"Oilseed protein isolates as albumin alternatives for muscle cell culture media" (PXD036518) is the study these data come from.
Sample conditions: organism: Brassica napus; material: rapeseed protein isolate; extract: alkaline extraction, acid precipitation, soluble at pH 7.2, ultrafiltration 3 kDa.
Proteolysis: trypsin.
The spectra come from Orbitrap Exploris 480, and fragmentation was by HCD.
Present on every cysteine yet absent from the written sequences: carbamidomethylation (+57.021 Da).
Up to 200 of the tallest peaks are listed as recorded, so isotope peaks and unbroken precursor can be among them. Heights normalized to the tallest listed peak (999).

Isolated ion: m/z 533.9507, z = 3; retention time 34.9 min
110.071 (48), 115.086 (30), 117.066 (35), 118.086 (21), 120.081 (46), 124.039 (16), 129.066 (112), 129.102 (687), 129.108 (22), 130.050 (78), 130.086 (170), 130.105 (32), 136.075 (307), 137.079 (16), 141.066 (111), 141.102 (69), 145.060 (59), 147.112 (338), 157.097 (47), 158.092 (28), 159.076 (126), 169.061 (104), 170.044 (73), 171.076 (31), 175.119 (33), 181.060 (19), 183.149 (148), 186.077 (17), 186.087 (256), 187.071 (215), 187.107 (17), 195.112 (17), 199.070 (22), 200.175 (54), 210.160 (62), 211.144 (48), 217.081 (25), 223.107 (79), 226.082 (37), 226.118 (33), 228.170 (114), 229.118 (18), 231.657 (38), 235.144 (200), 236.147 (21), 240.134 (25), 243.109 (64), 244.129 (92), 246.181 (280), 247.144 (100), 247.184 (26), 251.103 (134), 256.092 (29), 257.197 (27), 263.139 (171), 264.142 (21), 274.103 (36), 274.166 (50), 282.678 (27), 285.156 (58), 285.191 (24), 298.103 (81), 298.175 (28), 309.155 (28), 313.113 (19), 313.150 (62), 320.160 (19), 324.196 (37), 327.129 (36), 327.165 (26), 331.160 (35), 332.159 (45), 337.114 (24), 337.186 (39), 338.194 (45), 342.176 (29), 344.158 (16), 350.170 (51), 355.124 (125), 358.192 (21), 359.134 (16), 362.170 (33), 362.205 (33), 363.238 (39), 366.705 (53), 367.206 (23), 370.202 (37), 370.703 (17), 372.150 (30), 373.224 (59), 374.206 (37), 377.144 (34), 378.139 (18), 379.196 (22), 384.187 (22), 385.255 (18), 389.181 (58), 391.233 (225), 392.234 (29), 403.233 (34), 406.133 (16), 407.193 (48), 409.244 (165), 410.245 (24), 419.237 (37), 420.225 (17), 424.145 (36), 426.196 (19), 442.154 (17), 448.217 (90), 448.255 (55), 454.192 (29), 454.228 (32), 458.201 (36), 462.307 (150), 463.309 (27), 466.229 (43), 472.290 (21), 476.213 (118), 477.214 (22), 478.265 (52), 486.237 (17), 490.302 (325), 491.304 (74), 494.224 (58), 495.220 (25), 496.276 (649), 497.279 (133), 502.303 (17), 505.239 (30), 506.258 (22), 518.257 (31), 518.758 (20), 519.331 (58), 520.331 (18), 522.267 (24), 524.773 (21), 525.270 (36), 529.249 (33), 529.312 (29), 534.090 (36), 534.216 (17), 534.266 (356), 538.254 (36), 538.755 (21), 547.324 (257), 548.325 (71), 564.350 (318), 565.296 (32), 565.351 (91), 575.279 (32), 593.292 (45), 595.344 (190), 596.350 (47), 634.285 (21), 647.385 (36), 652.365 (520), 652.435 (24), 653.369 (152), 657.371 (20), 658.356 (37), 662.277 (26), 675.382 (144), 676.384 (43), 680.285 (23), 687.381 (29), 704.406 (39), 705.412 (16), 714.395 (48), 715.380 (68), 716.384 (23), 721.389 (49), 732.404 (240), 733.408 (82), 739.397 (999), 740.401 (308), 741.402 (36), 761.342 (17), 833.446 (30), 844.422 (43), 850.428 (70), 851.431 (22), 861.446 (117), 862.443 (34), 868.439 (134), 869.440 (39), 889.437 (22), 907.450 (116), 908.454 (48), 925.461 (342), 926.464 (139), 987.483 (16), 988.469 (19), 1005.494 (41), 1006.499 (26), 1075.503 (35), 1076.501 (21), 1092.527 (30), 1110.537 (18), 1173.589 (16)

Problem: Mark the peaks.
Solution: 117.066 [internal-SG-CO]; 129.102 [y1-H2O]; 130.086 [y1-NH3]; 136.075 [imm. Y]; 137.079 [imm. Y 13C]; 145.060 [internal-SG]; 147.112 [y1]; 157.097 [internal-VG]; 158.092 [internal-GQ-CO]; 159.076 [internal-GE-CO]; 169.061 [internal-GE-H2O]; 186.087 [internal-GQ]; 187.071 [internal-GE]; 187.107 [internal-VS]; 199.070 [internal-ES-H2O]; 200.175 [a2]; 210.160 [b2-H2O]; 211.144 [b2-NH3]; 217.081 [internal-ES]; 223.107 [internal-SY-CO]; 226.118 [internal-SGV-H2O]; 228.170 [b2]; 235.144 [internal-VY-CO]; 236.147 [internal-VY-CO 13C]; 243.109 [internal-GQG]; 244.129 [internal-SGV]; 246.181 [y2]; 247.184 [y2 13C]; 251.103 [internal-SY]; 256.092 [internal-GES-H2O]; 263.139 [internal-VY]; 264.142 [internal-VY 13C]; 274.103 [internal-GES]; 274.166 [b5 2+]; 285.156 [internal-VGQ]; 298.175 [y5 2+]; 320.160 [internal-YVG]; 331.160 [internal-SGVS]; 332.159 [internal-VSY-H2O]; 338.194 [b6 2+]; 342.176 [internal-VGQG]; 350.170 [internal-VSY]; 358.192 [b7-NH3 2+]; 362.205 [internal-VYV]; 363.238 [a3]; 366.705 [b7 2+]; 367.206 [b7 2+ 13C]; 370.202 [y7 2+]; 370.703 [y7 2+ 13C]; 372.150 [internal-GQGE]; 373.224 [b3-H2O]; 374.206 [b3-NH3]; 391.233 [b3]; 392.234 [b3 13C]; 407.193 [internal-GVSY]; 409.244 [y3]; 410.245 [y3 13C]; 448.217 [internal-YVGQ]; 454.228 [y9-H2O 2+]; 462.307 [a4]; 463.309 [a4 13C]; 466.229 [b9-NH3 2+]; 472.290 [b4-H2O]; 478.265 [y4-H2O]; 490.302 [b4]; 491.304 [b4 13C]; 496.276 [y4]; 497.279 [y4 13C]; 518.257 [y10-H2O 2+]; 518.758 [y10-H2O 2+ 13C]; 519.331 [a5]; 520.331 [a5 13C]; 529.312 [b5-H2O]; 547.324 [b5]; 548.325 [b5 13C]; 595.344 [y5]; 596.350 [y5 13C]; 647.385 [a6]; 652.365 [y6]; 653.369 [y6 13C]; 657.371 [b6-H2O]; 658.356 [b6-NH3]; 675.382 [b6]; 676.384 [b6 13C]; 704.406 [a7]; 705.412 [a7 13C]; 714.395 [b7-H2O]; 715.380 [b7-NH3]; 716.384 [b7-NH3 13C]; 721.389 [y7-H2O]; 732.404 [b7]; 733.408 [b7 13C]; 739.397 [y7]; 740.401 [y7 13C]; 741.402 [y7 13C2]; 833.446 [a8]; 844.422 [b8-NH3]; 850.428 [y8-H2O]; 851.431 [y8-H2O 13C]; 861.446 [b8]; 862.443 [b8 13C]; 868.439 [y8]; 869.440 [y8 13C]; 907.450 [y9-H2O]; 908.454 [y9-H2O 13C]; 925.461 [y9]; 926.464 [y9 13C]; 987.483 [b10-H2O]; 988.469 [b10-NH3]; 1005.494 [b10]; 1006.499 [b10 13C]; 1092.527 [y11-H2O]; 1110.537 [y11]; 1173.589 [b12-H2O]

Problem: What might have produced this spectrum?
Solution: KVYVGQGESGVSYVK (confidence 0.99)

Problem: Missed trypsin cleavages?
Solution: No cut occurred after K1, so the count is 1.

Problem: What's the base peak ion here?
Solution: It is y7 at m/z 739.397: the last 7 residues (SGVSYVK), charge 1+.